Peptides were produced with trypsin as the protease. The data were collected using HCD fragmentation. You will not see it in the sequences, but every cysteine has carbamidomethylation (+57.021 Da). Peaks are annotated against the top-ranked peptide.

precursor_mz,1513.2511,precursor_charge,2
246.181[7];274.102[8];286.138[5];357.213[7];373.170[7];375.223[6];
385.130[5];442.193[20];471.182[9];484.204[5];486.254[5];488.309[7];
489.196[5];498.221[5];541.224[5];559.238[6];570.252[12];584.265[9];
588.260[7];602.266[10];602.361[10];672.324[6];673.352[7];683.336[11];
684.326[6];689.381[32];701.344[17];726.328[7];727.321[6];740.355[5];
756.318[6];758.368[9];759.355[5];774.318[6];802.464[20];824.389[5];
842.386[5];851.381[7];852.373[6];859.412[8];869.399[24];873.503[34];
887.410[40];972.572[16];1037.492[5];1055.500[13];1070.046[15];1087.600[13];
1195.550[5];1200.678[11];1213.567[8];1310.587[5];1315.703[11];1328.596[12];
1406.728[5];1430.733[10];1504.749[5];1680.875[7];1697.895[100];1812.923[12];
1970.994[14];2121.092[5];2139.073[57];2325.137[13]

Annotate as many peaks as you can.
y2 246.18, y3 375.22, y4 488.31, y6 689.38, y7 802.46, y8 873.50, y9 972.57, y10 1087.60, y11 1200.68, y12 1315.70, y13 1430.73, y16 1697.90, y17 1812.92, y19 1970.99, y21 2139.07, y21^2 1070.05, y23 2325.14, b7 701.34, b8 758.37, b9 887.41, b11 1055.50, b13 1213.57, b14 1328.60, y3-H2O 357.21, y16-NH3 1680.88, b6-H2O 584.27, b7-H2O 683.34, b7-NH3 684.33, b8-H2O 740.36, b9-H2O 869.40, b11-H2O 1037.49, b13-H2O 1195.55, b14-H2O 1310.59, a7 673.35, a9 859.41, int(SGE) 274.10, int(GEV) 286.14, int(SGEV) 373.17, int(PAGTD) 442.19, int(PGLDD) 498.22

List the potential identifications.
LSQSGEVGEPAGTDPGLDDLDVALSNLEVK (confidence 99%)

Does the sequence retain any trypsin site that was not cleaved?
No, none.

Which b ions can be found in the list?
b7, b8, b9, b11, b13 and b14.

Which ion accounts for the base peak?
The peak at m/z 1697.895 is y16: the last 16 residues (PGLDDLDVALSNLEVK), charge 1+.